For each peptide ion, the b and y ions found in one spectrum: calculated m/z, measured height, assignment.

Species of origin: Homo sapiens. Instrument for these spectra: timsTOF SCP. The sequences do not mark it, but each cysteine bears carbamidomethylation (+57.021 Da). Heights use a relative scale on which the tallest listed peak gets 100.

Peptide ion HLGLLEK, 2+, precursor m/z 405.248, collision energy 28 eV
251.150   46 [b2]
276.155   26 [y2]
308.172   30 [b3]
389.239   24 [y3]
421.256   100 [b4]
502.324   26 [y4]
534.340   66 [b5]
559.345   33 [y5]
663.382   20 [b6]
672.429   66 [y6]

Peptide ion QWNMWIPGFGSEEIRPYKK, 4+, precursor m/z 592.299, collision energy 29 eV
429.188   6 [b3]
560.229   46 [b4]
705.872   99 [y12^2]
746.308   69 [b5]
754.399   100 [y13^2]
933.552   37 [y7]

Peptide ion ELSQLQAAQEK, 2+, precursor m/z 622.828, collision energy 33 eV
243.134   41 [b2]
276.155   37 [y2]
330.166   77 [b3]
404.214   31 [y3]
458.225   44 [b4]
475.251   5 [y4]
546.288   51 [y5]
571.309   31 [b5]
674.347   100 [y6]
770.404   19 [b7]
787.431   33 [y7]
841.441   47 [b8]
915.489   45 [y8]
1002.521   52 [y9]

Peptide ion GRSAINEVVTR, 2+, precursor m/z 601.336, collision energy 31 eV
375.235   64 [y3]
474.303   63 [y4]
603.346   38 [y5]
717.389   79 [y6]
728.369   40 [b7]
827.437   32 [b8]
830.473   60 [y7]
901.510   100 [y8]
988.542   49 [y9]
1027.553   44 [b10]

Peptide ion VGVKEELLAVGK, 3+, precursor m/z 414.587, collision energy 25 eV
204.134   55 [y2]
303.203   69 [y3]
374.240   100 [y4]
384.261   40 [b4]
487.324   82 [y5]
493.798   49 [y9^2]
513.303   39 [b5]
543.332   49 [y10^2]
571.843   69 [y11^2]
600.408   30 [y6]
642.346   11 [b6]
729.451   26 [y7]
755.430   50 [b7]
858.493   37 [y8]
868.514   47 [b8]
939.551   29 [b9]
986.588   66 [y9]

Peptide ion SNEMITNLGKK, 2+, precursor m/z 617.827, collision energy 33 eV
331.125   57 [b3]
332.229   58 [y3]
445.313   43 [y4]
462.165   100 [b4]
559.356   45 [y5]
575.249   24 [b5]
660.404   36 [y6]
676.297   48 [b6]
773.488   30 [y7]
904.528   34 [y8]
1033.571   15 [y9]